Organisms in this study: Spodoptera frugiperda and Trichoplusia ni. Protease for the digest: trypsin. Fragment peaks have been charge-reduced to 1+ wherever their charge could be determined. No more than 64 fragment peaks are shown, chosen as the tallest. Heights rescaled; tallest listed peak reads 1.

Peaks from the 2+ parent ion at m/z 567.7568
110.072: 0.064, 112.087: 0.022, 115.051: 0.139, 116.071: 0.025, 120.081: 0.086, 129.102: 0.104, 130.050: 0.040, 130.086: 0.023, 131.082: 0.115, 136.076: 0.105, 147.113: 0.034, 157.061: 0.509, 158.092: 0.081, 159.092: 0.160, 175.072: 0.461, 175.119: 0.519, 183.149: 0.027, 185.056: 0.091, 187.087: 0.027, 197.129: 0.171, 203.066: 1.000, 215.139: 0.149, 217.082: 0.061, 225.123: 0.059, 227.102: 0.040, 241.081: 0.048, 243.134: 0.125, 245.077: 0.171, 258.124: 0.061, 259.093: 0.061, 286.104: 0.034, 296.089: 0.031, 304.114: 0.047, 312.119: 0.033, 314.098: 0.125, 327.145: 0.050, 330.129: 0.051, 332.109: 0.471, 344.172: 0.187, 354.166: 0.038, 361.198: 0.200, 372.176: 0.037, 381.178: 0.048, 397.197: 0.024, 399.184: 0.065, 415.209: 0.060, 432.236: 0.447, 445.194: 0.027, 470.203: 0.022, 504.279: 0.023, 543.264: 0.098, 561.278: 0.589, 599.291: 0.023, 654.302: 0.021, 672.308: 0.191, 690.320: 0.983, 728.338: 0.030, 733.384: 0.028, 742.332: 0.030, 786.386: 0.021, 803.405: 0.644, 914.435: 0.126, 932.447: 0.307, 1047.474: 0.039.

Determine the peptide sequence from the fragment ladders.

The precursor ion at m/z 567.7568 carries charge 2+, so its neutral mass is 1133.499 Da.

Start at 19.018 (water plus a proton) and follow the y series from the C-terminus:
y1 175.119: +156.101 = R
y2 361.198: +186.079 = W
y3 432.236: +71.038 = A
y4 561.278: +129.042 = E
y5 690.320: +129.042 = E
y6 803.405: +113.085 = L/I
y7 932.447: +129.042 = E
y8 1047.474: +115.027 = D
Last y ion to MH+: 87.03 = S

Start at 1.007 (a proton) and follow the b series from the N-terminus:
b2 203.066: +202.059 = perhaps A + M, or D + S (order unknown)
b3 332.109: +129.043 = E
b4 445.194: +113.085 = L/I

With a calculated mass of 1133.499 Da, SDELEEAWR is the matched peptide. Telling L from I takes more than these masses.

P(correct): 99%
Ions assigned:
175.119 → y1
361.198 → y2
432.236 → y3
561.278 → y4
690.320 → y5
803.405 → y6
932.447 → y7
1047.474 → y8
203.066 → b2
332.109 → b3
445.194 → b4
158.092 → y1-NH3
344.172 → y2-NH3
415.209 → y3-NH3
543.264 → y4-H2O
672.308 → y5-H2O
786.386 → y6-NH3
914.435 → y7-H2O
185.056 → b2-H2O
314.098 → b3-H2O
175.072 → a2
304.114 → a3
215.139 → int. EL-CO
217.082 → int. DE-CO
225.123 → int. EL-H2O
241.081 → int. EE-H2O
243.134 → int. EL
245.077 → int. DE
258.124 → int. AW
259.093 → int. EE
312.119 → int. EEA-H2O
330.129 → int. EEA
354.166 → int. ELE-H2O
372.176 → int. ELE
112.087 → imm(R-NH3)
159.092 → imm(W)